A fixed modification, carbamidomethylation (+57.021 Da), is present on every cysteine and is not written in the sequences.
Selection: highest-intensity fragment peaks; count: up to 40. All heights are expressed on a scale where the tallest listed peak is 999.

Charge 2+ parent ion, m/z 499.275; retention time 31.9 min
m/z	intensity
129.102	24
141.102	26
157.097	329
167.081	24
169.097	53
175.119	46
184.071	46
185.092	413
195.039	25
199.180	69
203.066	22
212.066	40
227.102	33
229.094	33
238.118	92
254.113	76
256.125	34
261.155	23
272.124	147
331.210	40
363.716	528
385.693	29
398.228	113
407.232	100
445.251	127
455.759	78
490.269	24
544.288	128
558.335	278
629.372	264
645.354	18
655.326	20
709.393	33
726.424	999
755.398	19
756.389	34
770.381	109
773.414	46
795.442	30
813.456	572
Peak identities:
- y7, 726.424
- y8, 813.456
- y7^2, 363.716
- b2, 185.092
- a2, 157.097
- y5, 558.335
- y6, 629.372
- b3, 272.124
- y4, 445.251
- y8-H2O^2, 398.228
- y8^2, 407.232
- y9^2, 455.759
- b3-H2O, 254.113
- int PA, 169.097
- y1, 175.119
- y3, 331.210
- y7-NH3, 709.393
- y8-H2O, 795.442
- int PA-CO, 141.102
- p-H2O^2, 490.269
- b2-H2O, 167.081
Match: SPSPALNGVR, 99%
Explained intensity: 84%; Backbone bonds with an ion: 8 of 9; Protein: Suppressor of cytokine signaling 6 (SOCS6, O14544); Protein's organism: Homo sapiens; Neutral mass: 996.535 Da; Order not shown by the fragments: G8-V9

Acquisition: The sample under study is from Homo sapiens. Fragmentation was done with HCD.